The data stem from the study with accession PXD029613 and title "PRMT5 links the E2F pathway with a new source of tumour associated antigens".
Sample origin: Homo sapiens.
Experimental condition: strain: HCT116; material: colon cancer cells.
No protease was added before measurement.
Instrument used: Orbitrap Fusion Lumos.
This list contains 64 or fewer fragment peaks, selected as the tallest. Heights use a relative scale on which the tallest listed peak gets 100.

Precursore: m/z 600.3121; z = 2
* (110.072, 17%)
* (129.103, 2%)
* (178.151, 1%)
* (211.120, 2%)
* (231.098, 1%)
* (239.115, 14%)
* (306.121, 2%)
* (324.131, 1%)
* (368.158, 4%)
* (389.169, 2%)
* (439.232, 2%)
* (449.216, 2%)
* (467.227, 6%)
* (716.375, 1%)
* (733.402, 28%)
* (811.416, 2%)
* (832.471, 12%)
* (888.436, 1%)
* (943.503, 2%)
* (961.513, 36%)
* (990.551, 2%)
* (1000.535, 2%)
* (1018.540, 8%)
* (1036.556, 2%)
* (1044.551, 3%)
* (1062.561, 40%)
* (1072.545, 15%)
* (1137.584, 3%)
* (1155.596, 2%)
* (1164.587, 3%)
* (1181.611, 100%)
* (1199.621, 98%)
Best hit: HTEVPARNLY
Est. probability: 99%
Molecular formula: C53H82N16O16
Calculated mass: 1198.6095 Da
Error: +0.1 ppm
Cleavages seen: 5 of 9
Organism: Homo sapiens
Measured neutral mass: 1198.610 Da
Residues the ladder does not order: P5-L9
What each peak is: 110.07: immonium H | 211.12: a2 | 231.10: internal TE | 239.12: b2 | 368.16: b3 | 439.23: a4 | 449.22: b4-H2O | 467.23: b4 | 716.38: y6-NH3 | 733.40: y6 | 832.47: y7 | 888.44: b8-NH3 | 943.50: y8-H2O | 961.51: y8 | 990.55: a9 | 1000.54: b9-H2O | 1018.54: b9 | 1044.55: y9-H2O | 1062.56: y9 | 1199.62: p